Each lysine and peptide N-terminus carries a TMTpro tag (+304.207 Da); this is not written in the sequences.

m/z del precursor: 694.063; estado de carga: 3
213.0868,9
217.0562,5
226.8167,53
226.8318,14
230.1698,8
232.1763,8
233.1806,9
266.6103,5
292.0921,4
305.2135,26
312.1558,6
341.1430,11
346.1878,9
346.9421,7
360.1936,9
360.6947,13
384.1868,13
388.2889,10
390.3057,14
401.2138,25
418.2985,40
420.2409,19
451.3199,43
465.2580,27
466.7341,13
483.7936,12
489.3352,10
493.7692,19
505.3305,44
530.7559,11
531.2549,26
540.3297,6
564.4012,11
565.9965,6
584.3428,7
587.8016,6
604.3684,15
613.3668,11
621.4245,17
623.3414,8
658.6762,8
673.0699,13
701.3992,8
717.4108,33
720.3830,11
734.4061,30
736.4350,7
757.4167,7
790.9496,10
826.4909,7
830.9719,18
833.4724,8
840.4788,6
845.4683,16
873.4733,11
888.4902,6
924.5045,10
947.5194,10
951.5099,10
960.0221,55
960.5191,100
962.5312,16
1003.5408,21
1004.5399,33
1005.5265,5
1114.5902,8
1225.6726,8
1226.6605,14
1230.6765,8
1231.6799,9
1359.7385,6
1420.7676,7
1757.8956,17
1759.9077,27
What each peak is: y3 401.2138 | y5 613.3668 | y9 1114.5902 | y11^2 830.9719 | b1 420.2409 | b3^2 483.7936 | b4^2 540.3297 | b5^2 604.3684 | b7^2 734.4061 | b8^2 790.9496 | b9^2 840.4788 | y3-17 384.1868 | intact tag 305.2135
Best match: DNKLQMELVPER
How sure: strong
PTMs: only the fixed ones | Molecular formula: C78[13C]14H156N20[15N]4O27S | Cleavages seen: 7 of 11 | Neutral mass: 2079.167 Da

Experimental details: Cleaved with trypsin. Run on Orbitrap Fusion Lumos.